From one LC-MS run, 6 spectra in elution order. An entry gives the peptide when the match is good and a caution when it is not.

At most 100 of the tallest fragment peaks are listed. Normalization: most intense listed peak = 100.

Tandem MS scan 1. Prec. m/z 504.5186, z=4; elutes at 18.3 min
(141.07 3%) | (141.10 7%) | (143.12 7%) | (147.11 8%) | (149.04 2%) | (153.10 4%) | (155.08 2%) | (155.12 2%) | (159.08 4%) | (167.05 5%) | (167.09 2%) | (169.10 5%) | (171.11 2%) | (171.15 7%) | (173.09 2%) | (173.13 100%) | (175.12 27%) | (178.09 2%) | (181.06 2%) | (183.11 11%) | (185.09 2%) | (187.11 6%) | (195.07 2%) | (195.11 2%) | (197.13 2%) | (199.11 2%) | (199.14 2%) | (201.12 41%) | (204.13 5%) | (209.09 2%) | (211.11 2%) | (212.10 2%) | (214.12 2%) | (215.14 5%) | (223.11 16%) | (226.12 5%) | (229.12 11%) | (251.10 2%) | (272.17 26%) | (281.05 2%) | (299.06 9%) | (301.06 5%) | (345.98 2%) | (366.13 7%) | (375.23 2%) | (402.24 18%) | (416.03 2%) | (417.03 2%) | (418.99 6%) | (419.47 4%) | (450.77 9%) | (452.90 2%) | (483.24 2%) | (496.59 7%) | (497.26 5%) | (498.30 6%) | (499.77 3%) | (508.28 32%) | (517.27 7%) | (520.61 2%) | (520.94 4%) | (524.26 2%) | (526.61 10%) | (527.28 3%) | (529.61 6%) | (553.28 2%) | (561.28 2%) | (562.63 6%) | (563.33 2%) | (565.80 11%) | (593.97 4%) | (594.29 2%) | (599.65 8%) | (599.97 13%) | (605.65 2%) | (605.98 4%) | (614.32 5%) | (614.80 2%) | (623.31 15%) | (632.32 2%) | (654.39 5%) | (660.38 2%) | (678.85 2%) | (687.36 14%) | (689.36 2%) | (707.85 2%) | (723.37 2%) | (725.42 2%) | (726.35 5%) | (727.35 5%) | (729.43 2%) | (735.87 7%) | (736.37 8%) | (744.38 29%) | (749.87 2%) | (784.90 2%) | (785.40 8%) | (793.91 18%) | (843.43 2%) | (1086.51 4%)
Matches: none found

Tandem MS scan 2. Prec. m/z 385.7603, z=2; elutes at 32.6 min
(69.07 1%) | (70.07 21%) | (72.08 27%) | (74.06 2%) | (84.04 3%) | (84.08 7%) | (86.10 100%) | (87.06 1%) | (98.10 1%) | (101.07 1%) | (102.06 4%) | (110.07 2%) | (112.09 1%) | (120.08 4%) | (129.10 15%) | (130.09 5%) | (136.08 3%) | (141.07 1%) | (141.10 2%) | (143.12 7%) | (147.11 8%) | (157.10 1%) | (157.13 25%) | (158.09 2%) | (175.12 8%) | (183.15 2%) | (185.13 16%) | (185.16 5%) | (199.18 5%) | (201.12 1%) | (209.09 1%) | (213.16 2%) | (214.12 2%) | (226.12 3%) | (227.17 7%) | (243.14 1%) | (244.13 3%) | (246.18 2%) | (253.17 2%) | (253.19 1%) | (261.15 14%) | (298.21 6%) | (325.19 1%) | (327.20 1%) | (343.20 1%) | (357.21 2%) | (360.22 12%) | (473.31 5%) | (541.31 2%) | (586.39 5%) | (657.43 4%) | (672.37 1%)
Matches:
#1 LALIVNK | 95%
Chemical formula: C36H67N9O9
Calculated monoisotopic mass: 769.5062 Da
Error: -0.2 ppm
Intensity explained: 77%
Organism: Phaeodactylum tricornutum
Interpreted peaks: 72.08 imm V | 84.08 imm K-NH3 | 86.10 imm L/I | 87.06 imm N | 129.10 y1-H2O | 130.09 y1-NH3 | 147.11 y1 | 157.13 a2 | 185.13 b2 | 185.16 IV-CO internal | 199.18 LI-CO internal | 213.16 IV internal | 214.12 VN internal | 227.17 LI internal | 243.14 y2-H2O | 244.13 y2-NH3 | 261.15 y2 | 298.21 b3 | 327.20 IVN internal | 343.20 y3-NH3 | 360.22 y3 | 473.31 y4 | 586.39 y5 | 657.43 y6

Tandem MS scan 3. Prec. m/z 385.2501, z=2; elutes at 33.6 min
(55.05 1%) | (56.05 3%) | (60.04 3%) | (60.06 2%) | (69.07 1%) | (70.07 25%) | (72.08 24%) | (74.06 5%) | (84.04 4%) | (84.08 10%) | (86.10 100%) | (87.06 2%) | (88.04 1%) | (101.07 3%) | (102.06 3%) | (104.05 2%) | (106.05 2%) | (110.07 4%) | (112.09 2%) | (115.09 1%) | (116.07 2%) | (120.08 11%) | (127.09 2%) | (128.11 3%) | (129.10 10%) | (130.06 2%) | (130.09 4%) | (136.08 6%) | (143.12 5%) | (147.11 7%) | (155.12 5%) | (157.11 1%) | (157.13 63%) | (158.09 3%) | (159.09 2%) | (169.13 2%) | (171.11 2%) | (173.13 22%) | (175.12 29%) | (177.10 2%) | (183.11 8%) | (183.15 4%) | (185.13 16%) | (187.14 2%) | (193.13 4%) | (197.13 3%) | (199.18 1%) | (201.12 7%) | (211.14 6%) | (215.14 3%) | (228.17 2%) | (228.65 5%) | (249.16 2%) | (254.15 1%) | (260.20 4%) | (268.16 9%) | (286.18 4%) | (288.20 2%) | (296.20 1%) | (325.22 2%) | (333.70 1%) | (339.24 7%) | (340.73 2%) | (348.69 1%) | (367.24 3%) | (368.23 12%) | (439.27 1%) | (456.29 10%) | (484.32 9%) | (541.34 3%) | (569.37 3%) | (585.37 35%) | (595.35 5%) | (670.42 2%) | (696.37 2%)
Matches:
#1 LSLAPIR | 50%
Interpreted peaks: 60.04 imm S | 70.07 imm P | 86.10 imm L/I | 112.09 imm R-NH3 | 157.11 y1-H2O | 157.13 LA-CO internal | 158.09 y1-NH3 | 173.13 a2 | 175.12 y1 | 183.11 b2-H2O | 183.15 PI-CO internal | 185.13 LA internal | 201.12 b2 | 211.14 PI internal | 228.65 y4(2+) | 288.20 y2 | 296.20 b3-H2O | 368.23 y3-NH3 | 439.27 y4-NH3 | 456.29 y4 | 569.37 y5

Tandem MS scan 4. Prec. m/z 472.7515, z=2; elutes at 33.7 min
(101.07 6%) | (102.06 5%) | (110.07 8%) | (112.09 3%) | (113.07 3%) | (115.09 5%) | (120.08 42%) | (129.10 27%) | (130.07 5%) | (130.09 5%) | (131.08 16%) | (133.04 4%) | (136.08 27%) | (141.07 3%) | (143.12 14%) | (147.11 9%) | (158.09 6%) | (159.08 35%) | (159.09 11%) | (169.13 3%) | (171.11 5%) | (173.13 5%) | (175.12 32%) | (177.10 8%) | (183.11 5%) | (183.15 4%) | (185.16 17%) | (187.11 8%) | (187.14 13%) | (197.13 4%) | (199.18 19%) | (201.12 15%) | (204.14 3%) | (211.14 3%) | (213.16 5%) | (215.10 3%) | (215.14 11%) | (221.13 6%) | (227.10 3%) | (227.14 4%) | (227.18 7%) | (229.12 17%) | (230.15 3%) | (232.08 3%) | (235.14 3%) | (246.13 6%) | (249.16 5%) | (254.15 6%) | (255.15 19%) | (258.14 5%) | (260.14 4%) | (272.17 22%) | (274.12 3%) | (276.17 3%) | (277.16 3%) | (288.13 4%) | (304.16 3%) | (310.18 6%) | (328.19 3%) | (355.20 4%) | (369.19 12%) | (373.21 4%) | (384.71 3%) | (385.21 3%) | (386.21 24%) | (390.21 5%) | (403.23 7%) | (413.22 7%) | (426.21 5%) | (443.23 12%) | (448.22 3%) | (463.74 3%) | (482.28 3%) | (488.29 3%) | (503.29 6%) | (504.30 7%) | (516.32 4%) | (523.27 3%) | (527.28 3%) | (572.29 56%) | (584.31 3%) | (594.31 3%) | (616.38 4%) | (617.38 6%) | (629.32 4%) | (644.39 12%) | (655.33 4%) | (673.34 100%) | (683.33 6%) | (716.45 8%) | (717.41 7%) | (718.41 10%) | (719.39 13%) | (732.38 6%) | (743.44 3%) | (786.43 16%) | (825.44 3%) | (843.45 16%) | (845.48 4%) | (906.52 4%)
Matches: no confident match

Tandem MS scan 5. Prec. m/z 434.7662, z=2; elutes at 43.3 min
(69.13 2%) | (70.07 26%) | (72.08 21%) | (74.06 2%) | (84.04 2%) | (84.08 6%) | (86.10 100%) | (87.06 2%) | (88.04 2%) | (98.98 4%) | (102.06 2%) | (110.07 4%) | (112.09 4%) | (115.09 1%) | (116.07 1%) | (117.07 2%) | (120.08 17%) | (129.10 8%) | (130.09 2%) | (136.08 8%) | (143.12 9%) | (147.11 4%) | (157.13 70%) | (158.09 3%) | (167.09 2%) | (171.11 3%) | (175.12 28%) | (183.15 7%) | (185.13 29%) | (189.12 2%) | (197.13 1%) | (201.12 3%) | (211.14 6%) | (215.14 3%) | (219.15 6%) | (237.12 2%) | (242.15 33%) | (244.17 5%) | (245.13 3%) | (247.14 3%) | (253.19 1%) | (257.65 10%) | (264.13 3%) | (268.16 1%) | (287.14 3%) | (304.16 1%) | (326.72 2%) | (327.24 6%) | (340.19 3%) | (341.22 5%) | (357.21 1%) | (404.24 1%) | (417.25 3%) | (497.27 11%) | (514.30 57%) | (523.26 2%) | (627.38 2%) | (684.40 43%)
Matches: unassigned

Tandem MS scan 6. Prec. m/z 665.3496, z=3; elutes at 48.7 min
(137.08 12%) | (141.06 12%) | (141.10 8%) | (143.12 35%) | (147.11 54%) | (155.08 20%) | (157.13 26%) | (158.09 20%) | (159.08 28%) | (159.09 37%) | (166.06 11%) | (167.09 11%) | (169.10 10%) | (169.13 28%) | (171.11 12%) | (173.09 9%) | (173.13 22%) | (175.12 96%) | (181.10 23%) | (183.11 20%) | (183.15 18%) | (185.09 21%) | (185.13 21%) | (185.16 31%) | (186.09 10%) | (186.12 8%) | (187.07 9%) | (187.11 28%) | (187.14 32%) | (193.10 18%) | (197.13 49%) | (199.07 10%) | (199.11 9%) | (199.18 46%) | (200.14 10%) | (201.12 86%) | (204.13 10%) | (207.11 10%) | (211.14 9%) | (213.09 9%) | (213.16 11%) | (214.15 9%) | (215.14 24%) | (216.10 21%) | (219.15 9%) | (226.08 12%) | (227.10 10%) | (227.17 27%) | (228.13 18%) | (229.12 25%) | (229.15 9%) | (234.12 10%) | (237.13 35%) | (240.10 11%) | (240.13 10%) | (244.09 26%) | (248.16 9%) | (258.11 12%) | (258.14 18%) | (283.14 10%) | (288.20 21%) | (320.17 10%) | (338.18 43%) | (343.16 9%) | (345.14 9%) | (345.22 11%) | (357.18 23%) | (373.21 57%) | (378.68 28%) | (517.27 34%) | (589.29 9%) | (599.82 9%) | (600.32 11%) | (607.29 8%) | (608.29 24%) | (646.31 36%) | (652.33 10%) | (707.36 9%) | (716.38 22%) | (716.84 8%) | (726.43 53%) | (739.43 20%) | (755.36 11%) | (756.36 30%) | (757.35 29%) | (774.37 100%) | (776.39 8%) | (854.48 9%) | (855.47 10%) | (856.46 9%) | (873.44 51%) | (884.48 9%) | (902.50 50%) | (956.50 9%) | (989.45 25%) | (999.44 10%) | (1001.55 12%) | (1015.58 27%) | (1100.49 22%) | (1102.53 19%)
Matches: no peptide assigned

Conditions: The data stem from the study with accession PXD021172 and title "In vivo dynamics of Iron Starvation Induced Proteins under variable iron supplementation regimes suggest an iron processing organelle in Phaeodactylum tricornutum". The sample material stems from Phaeodactylum tricornutum. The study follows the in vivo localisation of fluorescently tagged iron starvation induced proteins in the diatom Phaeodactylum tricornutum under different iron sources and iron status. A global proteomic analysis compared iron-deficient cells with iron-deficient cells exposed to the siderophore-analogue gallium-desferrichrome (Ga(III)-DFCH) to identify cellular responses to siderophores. Recorded for this sample: material: cells. Enzyme used for proteolysis: trypsin. Data acquired on Q Exactive Plus.